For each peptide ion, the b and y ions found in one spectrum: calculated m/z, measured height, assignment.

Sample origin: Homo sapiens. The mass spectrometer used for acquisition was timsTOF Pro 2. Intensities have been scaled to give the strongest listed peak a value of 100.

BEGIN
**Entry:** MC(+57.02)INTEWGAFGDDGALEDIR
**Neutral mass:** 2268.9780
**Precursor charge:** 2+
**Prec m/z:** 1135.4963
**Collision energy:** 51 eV
Mass;abundance %;annotation
288.203;100;y2
403.230;55;y3
405.162;97;b3
519.205;27;b4
532.273;63;y4
620.253;34;b5
645.357;30;y5
716.394;55;y6
749.296;72;b6
773.415;55;y7
888.442;86;y8
935.375;54;b7
1003.469;16;y9
1060.491;63;y10
1063.434;53;b9
1207.559;37;y11
1278.596;21;y12
1335.618;43;y13
1497.577;76;b13
1521.697;35;y14
END

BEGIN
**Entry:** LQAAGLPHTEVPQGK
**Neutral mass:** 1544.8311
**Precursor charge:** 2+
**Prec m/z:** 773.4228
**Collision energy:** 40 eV
Mass;abundance %;annotation
313.187;28;b3
429.246;72;y4
441.246;72;b5
528.314;48;y5
554.330;49;b6
657.357;66;y6
758.404;33;y7
788.441;68;b8
992.516;69;y9
1018.532;27;b10
1117.600;66;b11
1162.621;84;y11
1214.653;60;b12
1233.659;100;y12
1304.696;93;y13
END

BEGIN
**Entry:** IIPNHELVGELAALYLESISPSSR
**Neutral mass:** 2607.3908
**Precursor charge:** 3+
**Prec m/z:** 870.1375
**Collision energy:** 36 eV
Mass;abundance %;annotation
446.236;49;y4
488.259;73;y9++
533.268;92;y5
551.798;53;b10++
608.340;44;b11++
643.859;75;b12++
646.352;22;y6
679.377;100;b13++
704.373;33;b6
733.384;65;y7
735.919;52;b14++
817.451;89;b15++
817.457;47;b7
862.427;55;y8
873.993;20;b16++
916.525;38;b8
975.511;36;y9
1102.589;41;b10
1130.615;34;b21++
1138.574;25;y10
1191.619;54;y22++
1217.647;20;b23++
1251.658;27;y11
END

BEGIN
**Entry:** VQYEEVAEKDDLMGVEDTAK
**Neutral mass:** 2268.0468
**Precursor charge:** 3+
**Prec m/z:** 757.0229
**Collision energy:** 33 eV
Mass;abundance %;annotation
520.240;83;b4
563.267;72;y5
649.283;51;b5
653.794;100;b11++
661.319;67;y12++
719.357;52;y7
725.840;35;y13++
748.351;68;b6
810.893;52;y15++
850.398;40;y8
875.414;58;y16++
939.935;79;y17++
948.431;30;b8
1021.467;56;y18++
END

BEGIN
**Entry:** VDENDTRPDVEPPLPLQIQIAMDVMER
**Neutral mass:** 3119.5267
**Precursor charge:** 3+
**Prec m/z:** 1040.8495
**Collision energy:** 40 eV
Mass;abundance %;annotation
435.202;92;y3
546.762;100;y9++
603.305;88;y10++
732.834;84;b13++
772.402;28;y13++
780.338;8;y6
789.376;93;b14++
830.364;83;b7
851.375;71;y7
925.997;66;y16++
958.473;79;b17++
964.459;67;y8
1015.015;69;b18++
1042.444;50;b9
1092.518;61;y9
1141.512;43;b10
1146.092;55;y20++
1171.105;51;b21++
1270.555;58;b11
1464.660;54;b13
1543.797;66;y13
END

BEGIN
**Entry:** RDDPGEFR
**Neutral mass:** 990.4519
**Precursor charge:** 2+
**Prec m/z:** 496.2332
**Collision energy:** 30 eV
Mass;abundance %;annotation
322.187;24;y2
387.162;100;b3
508.251;20;y4
541.237;27;b5
605.304;50;y5
670.279;37;b6
720.331;20;y6
817.348;31;b7
835.358;24;y7
END

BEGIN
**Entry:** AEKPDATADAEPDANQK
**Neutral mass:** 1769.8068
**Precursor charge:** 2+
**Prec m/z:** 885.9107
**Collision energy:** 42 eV
Mass;abundance %;annotation
389.214;100;y3
460.251;64;y4
541.262;30;b5
575.278;29;y5
612.299;37;b6
672.331;65;y6
713.346;75;b7
784.384;42;b8
872.411;48;y8
899.411;40;b9
987.438;24;y9
1058.475;36;y10
1099.490;39;b11
1159.523;31;y11
1311.570;35;b13
1382.607;30;b14
1442.639;17;y14
END

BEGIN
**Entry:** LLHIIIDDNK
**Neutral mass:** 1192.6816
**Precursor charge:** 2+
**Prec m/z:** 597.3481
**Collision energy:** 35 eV
Mass;abundance %;annotation
364.234;56;b3
376.183;60;y3
477.318;12;b4
491.210;51;y4
590.402;42;b5
604.294;51;y5
703.487;32;b6
717.378;46;y6
818.513;41;b7
830.462;100;y7
933.540;43;b8
967.521;26;y8
1080.605;29;y9
END

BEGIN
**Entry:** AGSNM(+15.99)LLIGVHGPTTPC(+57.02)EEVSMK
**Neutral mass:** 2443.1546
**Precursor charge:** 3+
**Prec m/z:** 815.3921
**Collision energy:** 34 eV
Mass;abundance %;annotation
365.185;58;y3
477.176;79;b5
490.215;100;y8++
555.292;29;b11++
590.260;50;b6
591.263;29;y10++
593.296;33;y5
639.789;39;y11++
668.300;82;y12++
703.344;79;b7
722.339;51;y6
736.829;84;y13++
786.363;74;y14++
814.874;65;y15++
816.428;10;b8
871.416;46;y16++
927.958;86;y17++
979.422;76;y8
984.500;55;y18++
1058.018;53;y19++
1084.012;53;b21++
1335.592;36;y12
END

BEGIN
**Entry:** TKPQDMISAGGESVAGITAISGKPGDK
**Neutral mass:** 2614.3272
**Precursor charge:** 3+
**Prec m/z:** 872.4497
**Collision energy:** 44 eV
Mass;abundance %;annotation
230.150;58;b2
416.214;46;y4
487.269;44;y10++
543.811;40;y11++
544.309;21;y5
570.288;41;b5
572.322;25;y12++
601.330;32;y6
607.841;86;y13++
608.287;65;b12++
651.803;8;b13++
688.362;74;y7
700.891;72;y15++
701.329;26;b6
701.338;41;b14++
736.856;34;b15++
765.367;44;b16++
765.412;39;y16++
801.446;100;y8
814.413;51;b7
872.433;33;b18++
872.484;77;y9
901.445;27;b8
901.468;27;y20++
972.482;43;b9
973.531;46;y10
1029.503;32;b10
1081.044;53;y23++
1086.525;55;b11
1086.615;23;y11
1143.637;17;y12
1193.600;39;y25++
1214.674;21;y13
1215.567;27;b12
1302.599;19;b13
1313.742;29;y14
1400.774;20;y15
1401.668;18;b14
1472.705;22;b15
END

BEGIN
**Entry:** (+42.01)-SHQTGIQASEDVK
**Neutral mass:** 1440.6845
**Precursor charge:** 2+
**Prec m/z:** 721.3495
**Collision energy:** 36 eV
Mass;abundance %;annotation
246.181;28;y2
267.109;32;b2
361.208;17;y3
395.167;52;b3
490.251;9;y4
496.215;100;b4
553.237;69;b5
577.283;25;y5
648.320;55;y6
666.321;47;b6
776.378;69;y7
794.379;41;b7
865.416;16;b8
889.463;13;y8
946.484;63;y9
952.448;25;b9
1047.532;60;y10
1081.491;7;b10
1175.590;22;y11
1196.518;37;b11
1295.586;17;b12
1312.649;2;y12
END